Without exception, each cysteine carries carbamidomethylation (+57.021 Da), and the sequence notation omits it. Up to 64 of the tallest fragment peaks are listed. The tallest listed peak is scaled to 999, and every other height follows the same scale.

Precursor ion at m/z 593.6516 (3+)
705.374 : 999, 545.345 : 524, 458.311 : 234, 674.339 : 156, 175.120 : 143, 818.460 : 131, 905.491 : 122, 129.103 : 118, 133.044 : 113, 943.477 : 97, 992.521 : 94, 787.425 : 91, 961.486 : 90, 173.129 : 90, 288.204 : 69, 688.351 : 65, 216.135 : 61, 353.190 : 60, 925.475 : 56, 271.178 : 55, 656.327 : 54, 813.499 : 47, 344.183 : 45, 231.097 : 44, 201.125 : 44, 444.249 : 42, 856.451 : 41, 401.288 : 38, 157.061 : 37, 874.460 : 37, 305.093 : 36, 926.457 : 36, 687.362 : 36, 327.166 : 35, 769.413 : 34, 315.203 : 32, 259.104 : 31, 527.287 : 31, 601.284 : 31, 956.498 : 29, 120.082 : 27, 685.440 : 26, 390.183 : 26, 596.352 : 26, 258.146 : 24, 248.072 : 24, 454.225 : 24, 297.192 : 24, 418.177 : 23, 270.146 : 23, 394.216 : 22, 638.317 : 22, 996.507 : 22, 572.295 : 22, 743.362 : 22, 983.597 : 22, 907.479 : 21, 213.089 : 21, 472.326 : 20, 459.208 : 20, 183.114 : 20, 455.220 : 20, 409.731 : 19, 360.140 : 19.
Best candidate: SKVETELSSICSGILR (prob. 99%)
PTMs: only the fixed ones
Chemical formula: C74H131N21O27S
Calculated mass: 1777.9244 Da
Protein match: 14-3-3-like protein G-BOX factor 14 kappa (GRF8, P48348)
Position in protein: 93-108
Organism: Arabidopsis thaliana
Order not fixed by the main ion series: S1-K2, T5-E6
Assigned peaks:
133.044,imm(C(cam))
173.129,int(LS-CO)
175.120,y1
183.114,int(LS-H2O)
201.125,int(LS)
213.089,int(ET-H2O)
216.135,b2
231.097,int(ET)
248.072,int(CS)
258.146,int(SGI)
271.178,y2-NH3
288.204,y2
297.192,b3-H2O
305.093,int(CSG)
315.203,b3
344.183,y6-H2O^2
353.190,y6^2
360.140,int(ETE)
394.216,b7^2
401.288,y3
409.731,y7^2
418.177,int(ICSG)
444.249,b4
458.311,y4
459.208,int(VETE)
527.287,b5-H2O
545.345,y5
656.327,b6-H2O
674.339,b6
687.362,y6-H2O
688.351,y6-NH3
705.374,y6
769.413,b7-H2O
787.425,b7
818.460,y7
856.451,b8-H2O
874.460,b8
905.491,y8
943.477,b9-H2O
961.486,b9
992.521,y9

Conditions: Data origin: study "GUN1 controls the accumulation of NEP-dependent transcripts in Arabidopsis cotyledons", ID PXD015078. Taxon: Arabidopsis thaliana. Soluble protein extracts from 6-day-old seedlings grown on plates with or without the plastid translation inhibitor lincomycin were analysed by DDA proteomics to find chloroplast transit peptide fragments. Wild type and gun1 mutants were compared; the runs here are wild type (Col-0) only. Recorded for this sample: strain: Col-0; genotype: wild type; material: seedlings (cotyledons); treatment: none (no lincomycin); time: 6 days after sowing; extract: soluble protein fraction. The proteins were cleaved with trypsin. Acquisition was done on Q Exactive.